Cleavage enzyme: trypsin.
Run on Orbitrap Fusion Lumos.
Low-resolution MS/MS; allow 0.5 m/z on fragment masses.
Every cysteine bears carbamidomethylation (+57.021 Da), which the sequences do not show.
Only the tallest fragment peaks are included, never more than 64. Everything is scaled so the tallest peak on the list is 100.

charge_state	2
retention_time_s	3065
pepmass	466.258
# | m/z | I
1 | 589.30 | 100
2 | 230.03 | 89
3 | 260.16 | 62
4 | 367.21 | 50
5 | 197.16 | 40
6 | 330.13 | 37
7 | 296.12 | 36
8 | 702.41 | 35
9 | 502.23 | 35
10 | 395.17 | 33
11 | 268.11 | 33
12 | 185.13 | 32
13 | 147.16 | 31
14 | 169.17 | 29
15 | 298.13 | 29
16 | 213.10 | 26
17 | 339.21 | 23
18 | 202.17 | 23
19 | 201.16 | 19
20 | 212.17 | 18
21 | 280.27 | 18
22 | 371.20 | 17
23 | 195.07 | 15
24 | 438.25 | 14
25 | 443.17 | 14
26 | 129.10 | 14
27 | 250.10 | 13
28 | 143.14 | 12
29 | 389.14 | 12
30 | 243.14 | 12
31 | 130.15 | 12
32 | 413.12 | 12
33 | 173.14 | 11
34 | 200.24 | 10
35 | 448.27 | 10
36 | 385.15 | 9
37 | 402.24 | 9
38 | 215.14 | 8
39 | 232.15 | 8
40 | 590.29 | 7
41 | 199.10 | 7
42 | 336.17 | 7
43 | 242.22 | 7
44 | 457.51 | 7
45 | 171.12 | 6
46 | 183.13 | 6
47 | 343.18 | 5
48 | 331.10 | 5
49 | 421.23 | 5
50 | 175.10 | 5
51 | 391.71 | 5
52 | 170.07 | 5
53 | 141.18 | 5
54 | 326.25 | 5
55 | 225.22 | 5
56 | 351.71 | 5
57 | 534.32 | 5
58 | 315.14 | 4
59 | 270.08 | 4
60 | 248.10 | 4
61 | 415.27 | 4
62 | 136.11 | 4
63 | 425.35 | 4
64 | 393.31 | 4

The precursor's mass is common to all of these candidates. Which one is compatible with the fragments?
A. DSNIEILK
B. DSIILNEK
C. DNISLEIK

Chosen: C (DNISLEIK).

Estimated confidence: high, 99%
Matched peaks: 129.10 y1-H2O, 147.16 y1, 202.17 a2, 213.10 b2-NH3, 230.03 b2, 242.22 y2-H2O, 243.14 y2-NH3, 260.16 y2, 315.14 a3, 326.25 b3-NH3, 343.18 b3, 351.71 y6++, 371.20 y3-H2O, 389.14 y3, 413.12 b4-NH3, 502.23 y4, 589.30 y5, 590.29 y5 M+1, 702.41 y6